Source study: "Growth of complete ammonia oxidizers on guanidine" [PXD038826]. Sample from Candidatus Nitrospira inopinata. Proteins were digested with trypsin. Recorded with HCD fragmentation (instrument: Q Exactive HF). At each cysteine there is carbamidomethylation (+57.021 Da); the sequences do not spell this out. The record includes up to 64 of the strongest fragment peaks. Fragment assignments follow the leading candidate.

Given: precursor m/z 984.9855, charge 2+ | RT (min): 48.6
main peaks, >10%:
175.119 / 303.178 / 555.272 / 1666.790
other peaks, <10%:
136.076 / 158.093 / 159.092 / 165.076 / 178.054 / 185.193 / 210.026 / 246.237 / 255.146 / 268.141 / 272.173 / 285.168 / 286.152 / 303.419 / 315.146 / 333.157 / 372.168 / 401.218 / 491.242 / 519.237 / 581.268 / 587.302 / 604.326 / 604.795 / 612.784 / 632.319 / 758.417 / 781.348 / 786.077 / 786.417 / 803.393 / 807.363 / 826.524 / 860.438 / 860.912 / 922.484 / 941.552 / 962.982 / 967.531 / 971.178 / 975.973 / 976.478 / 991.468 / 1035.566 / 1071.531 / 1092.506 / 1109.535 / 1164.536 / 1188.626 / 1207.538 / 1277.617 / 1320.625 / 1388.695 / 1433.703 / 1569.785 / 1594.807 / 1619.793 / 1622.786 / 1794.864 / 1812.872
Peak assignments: [(175.119, "y1 +R"), (303.178, "y2 +Q"), (581.268, "y4 +YD"), (781.348, "y6 +AE"), (1109.535, "y9 +TAR"), (555.272, "y9^2"), (612.784, "y10^2 +D"), (333.157, "b3 +FGQ"), (519.237, "b4 +W"), (632.319, "b5 +I"), (860.438, "b7 +LD"), (1188.626, "b10 +TAR"), (1388.695, "b12 +AE"), (1666.790, "b14 +YD"), (1794.864, "b15 +Q"), (158.093, "y1-NH3"), (285.168, "y2-H2O"), (286.152, "y2-NH3"), (991.468, "y8-NH3"), (1092.506, "y9-NH3"), (1207.538, "y10-NH3"), (1320.625, "y11-NH3"), (1433.703, "y12-NH3"), (1619.793, "y13-NH3"), (315.146, "b3-H2O"), (491.242, "a4"), (604.326, "a5"), (975.973, "prec-H2O^2"), (976.478, "prec-NH3^2"), (372.168, "internal GQW"), (136.076, "Y immonium"), (159.092, "W immonium")]
Match: FGQWILDTARAEYDQR (almost certain)
Bond coverage: 9 of 15
Measured neutral mass: 1967.956 Da
Stretches of unproven order: F1-Q3, T8-R10, A11-E12, Y13-D14